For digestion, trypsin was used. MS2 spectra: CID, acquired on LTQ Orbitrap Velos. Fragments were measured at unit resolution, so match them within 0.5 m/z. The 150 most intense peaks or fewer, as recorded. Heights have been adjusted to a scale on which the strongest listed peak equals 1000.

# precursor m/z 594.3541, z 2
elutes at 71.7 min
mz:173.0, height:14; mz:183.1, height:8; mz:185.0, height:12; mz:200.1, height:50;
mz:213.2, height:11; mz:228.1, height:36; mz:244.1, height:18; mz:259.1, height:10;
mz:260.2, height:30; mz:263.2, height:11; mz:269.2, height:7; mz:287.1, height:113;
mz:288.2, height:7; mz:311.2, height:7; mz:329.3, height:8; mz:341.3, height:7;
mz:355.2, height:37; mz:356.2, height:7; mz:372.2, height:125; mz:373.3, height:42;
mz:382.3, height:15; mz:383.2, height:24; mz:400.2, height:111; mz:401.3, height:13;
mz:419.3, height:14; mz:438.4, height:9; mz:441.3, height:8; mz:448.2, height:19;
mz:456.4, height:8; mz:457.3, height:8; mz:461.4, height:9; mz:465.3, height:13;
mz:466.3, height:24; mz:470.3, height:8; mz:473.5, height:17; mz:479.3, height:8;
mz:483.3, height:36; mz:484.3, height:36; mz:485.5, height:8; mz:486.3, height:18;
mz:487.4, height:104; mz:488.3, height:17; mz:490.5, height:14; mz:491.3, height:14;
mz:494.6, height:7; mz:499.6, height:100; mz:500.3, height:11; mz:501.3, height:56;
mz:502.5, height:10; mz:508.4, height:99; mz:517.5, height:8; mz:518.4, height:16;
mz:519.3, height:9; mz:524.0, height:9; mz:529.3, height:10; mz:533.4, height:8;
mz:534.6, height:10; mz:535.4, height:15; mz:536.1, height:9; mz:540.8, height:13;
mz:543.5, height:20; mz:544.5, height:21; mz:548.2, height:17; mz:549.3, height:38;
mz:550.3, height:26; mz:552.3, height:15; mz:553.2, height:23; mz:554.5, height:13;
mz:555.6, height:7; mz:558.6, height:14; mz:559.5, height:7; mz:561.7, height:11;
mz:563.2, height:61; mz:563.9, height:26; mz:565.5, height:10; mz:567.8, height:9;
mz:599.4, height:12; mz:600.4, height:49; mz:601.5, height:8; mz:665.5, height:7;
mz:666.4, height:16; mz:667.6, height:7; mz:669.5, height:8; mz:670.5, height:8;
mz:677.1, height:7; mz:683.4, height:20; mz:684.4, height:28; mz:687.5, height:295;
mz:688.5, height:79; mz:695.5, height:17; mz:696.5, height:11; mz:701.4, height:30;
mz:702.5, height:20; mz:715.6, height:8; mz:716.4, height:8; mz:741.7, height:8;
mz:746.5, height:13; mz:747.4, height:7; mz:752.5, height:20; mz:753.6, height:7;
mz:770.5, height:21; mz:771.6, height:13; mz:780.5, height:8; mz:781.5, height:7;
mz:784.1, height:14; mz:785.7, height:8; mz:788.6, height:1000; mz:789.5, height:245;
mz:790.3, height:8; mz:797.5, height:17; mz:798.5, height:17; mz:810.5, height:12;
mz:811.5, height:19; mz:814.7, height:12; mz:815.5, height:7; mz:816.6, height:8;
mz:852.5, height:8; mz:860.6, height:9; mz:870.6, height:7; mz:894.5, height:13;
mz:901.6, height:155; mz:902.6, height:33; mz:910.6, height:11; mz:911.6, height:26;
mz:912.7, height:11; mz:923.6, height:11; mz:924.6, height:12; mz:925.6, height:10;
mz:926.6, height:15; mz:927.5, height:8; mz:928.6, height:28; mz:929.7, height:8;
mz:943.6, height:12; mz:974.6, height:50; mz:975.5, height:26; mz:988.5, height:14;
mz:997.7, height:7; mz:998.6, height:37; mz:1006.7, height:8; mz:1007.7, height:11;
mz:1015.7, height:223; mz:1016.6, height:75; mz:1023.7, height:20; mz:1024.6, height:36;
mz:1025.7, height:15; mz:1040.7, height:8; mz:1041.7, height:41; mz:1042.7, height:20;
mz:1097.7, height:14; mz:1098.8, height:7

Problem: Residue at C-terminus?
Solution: Lysine [K].

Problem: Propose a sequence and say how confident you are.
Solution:
#1 TANITSLNLIK: 99%

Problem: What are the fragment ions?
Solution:
260.2,y2
287.1,b3
355.2,y3-H2O
356.2,y3-H2O M+1
372.2,a4
373.3,y3
383.2,b4-NH3
400.2,b4
401.3,b4 M+1
483.3,b5-H2O
484.3,b5-NH3
487.4,y4
488.3,y4 M+1
499.6,y9-H2O 2+
501.3,b5
502.5,b5 M+1
508.4,y9 2+
600.4,y5
601.5,y5 M+1
684.4,b7-NH3
687.5,y6
688.5,y6 M+1
701.4,b7
770.5,y7-H2O
771.6,y7-H2O M+1
788.6,y7
789.5,y7 M+1
901.6,y8
902.6,y8 M+1
911.6,b9-NH3
912.7,b9-NH3 M+1
928.6,b9
929.7,b9 M+1
998.6,y9-NH3
1015.7,y9
1016.6,y9 M+1
1024.6,b10-NH3
1025.7,b10-NH3 M+1
1041.7,b10
1042.7,b10 M+1

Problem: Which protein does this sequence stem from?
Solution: DUF1410 domain-containing protein (mhp446, Q600K9, Mesomycoplasma hyopneumoniae), residues 978 to 988.

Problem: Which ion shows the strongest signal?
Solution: That's y7 at m/z 788.6, in other words the last 7 residues (TSLNLIK), charge 1+.